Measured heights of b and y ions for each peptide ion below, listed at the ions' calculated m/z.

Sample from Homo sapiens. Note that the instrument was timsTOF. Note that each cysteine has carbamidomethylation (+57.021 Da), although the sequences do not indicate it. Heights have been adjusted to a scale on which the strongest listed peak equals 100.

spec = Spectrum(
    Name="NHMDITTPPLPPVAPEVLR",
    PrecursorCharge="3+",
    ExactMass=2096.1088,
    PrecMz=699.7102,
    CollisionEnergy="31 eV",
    mz=[252.109, 383.150, 387.271, 407.182, 440.766, 455.708, 489.293, 498.177, 504.234, 545.835, 560.776, 594.361, 609.303, 611.261, 613.367, 642.887, 684.404, 693.411, 712.308, 783.472, 813.356, 880.525, 910.409, 977.578, 1007.461, 1090.662, 1120.546, 1187.715],
    intensity=[13, 14, 9, 18, 18, 28, 100, 16, 36, 16, 20, 15, 36, 16, 10, 30, 12, 24, 8, 12, 18, 46, 7, 28, 6, 20, 43, 9],
    ion=["b2+", "b3+", "y3+", "b7++", "y8++", "b8++", "y9++", "b4+", "b9++", "y10++", "b10++", "y11++", "b11++", "b5+", "y5+", "y12++", "y6+", "y13++", "b6+", "y7+", "b7+", "y8+", "b8+", "y9+", "b9+", "y10+", "b10+", "y11+"]
)

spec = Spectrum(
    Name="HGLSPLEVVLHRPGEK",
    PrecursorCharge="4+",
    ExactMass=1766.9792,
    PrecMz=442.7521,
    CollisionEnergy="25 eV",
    mz=[308.172, 395.204, 418.741, 605.341, 723.390],
    intensity=[61, 45, 100, 55, 31],
    ion=["b3+", "b4+", "y7++", "b6+", "y6+"]
)

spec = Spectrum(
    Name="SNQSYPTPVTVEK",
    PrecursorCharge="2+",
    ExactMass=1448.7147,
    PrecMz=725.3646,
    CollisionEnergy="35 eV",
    mz=[330.141, 417.173, 476.271, 575.340, 580.236, 672.393, 773.440, 778.337, 870.493, 974.458, 1033.556, 1120.589, 1174.574],
    intensity=[80, 67, 76, 55, 26, 43, 82, 60, 90, 47, 100, 49, 55],
    ion=["b3+", "b4+", "y4+", "y5+", "b5+", "y6+", "y7+", "b7+", "y8+", "b9+", "y9+", "y10+", "b11+"]
)